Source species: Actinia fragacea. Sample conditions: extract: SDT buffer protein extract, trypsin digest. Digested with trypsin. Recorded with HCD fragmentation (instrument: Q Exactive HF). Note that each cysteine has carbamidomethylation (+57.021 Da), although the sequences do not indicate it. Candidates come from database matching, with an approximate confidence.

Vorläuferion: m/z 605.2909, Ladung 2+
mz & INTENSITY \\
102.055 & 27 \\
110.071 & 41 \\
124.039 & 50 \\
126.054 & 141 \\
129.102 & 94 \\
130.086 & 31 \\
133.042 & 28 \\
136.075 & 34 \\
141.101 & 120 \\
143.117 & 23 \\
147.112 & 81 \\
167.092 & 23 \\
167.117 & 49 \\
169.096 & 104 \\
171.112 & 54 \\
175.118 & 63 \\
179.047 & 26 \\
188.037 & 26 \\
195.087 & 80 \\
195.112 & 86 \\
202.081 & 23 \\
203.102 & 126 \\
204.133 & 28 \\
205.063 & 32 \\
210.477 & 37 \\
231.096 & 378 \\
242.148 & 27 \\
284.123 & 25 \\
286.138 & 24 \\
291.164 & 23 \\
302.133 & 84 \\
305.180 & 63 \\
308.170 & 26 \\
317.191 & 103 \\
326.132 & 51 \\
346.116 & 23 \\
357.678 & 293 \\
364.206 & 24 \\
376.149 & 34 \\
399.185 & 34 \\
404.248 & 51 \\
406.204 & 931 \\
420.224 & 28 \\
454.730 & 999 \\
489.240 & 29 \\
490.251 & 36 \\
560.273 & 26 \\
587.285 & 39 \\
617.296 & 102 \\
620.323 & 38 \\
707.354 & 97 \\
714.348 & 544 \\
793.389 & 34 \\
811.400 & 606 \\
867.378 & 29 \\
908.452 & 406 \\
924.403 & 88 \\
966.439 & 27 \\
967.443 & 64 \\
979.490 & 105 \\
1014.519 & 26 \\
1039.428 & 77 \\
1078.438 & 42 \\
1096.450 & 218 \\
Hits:
1. TEAPPPGAGDAAR (prob. 90%)
Modifications: none; Molecular formula: C50H80N16O19; Precursor mass error: -9.3 ppm; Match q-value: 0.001; From protein: Piwi-like protein 1 (LOC116294737, A0A6P8HSQ4); Measured neutral mass: 1208.567 Da
Matched peaks:
* 454.730 = y10²⁺
* 406.204 = y9²⁺
* 811.400 = y9
* 714.348 = y8
* 908.452 = y10
* 231.096 = b2
* 357.678 = y8²⁺
* 203.102 = a2
* 141.101 = internal-AP-CO
* 979.490 = y11
* 169.096 = internal-AP
* 317.191 = y3
* 617.296 = y7
* 195.112 = internal-PP
* 302.133 = b3
* 175.118 = y1
* 167.117 = internal-PP-CO
* 490.251 = y11²⁺
* 399.185 = b4
* 793.389 = y9-H2O
* 489.240 = y5
* 420.224 = internal-PPPGA
* 102.055 = imm. E
* 560.273 = y6
* 284.123 = b3-H2O